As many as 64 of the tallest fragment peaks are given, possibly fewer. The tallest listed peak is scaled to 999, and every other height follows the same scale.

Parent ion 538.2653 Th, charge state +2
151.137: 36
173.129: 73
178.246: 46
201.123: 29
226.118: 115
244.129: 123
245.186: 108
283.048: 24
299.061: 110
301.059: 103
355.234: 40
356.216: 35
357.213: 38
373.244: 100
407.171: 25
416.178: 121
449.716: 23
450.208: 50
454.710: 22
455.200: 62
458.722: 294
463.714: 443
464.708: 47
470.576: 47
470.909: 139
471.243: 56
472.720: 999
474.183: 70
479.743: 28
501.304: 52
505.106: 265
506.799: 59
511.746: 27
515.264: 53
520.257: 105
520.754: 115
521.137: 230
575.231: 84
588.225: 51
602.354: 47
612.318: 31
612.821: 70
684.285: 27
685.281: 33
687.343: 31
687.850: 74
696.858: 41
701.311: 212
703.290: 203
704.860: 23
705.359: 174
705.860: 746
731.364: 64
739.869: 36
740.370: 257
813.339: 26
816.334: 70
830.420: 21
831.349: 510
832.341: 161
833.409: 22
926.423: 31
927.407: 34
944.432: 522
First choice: DKDDTQQIL
Reliability: 99%
Modified residues: none; Molecular formula: C44H74N12O19; Calculated mass: 1074.5193 Da; Error: -3.0 ppm; Matched intensity: 47%; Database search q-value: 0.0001; Precursor neutral mass: 1074.516 Da
Fragment ions: 226.118 [b2-H2O] | 244.129 [b2] | 245.186 [y2] | 355.234 [y3-H2O] | 356.216 [y3-NH3] | 373.244 [y3] | 407.171 [b7-H2O 2+] | 416.178 [b7 2+] | 463.714 [b8-H2O 2+] | 472.720 [b8 2+] | 474.183 [b4] | 501.304 [y4] | 575.231 [b5] | 602.354 [y5] | 685.281 [b6-H2O] | 703.290 [b6] | 813.339 [b7-H2O] | 831.349 [b7] | 926.423 [b8-H2O] | 927.407 [b8-NH3] | 944.432 [b8]

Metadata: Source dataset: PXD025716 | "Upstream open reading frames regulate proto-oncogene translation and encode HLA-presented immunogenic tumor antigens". Biological source: Homo sapiens. Sample conditions: material: CD34-enriched hematopoietic progenitor cells from mobilized blood; clinical group: benign (no hematological malignancy); extract: HLA class I peptides (W6/32 immunoaffinity); method: nano-LC-MS/MS, Orbitrap Fusion Lumos, CID, positive. There was no protease digestion in this experiment. The method of fragmentation was CID.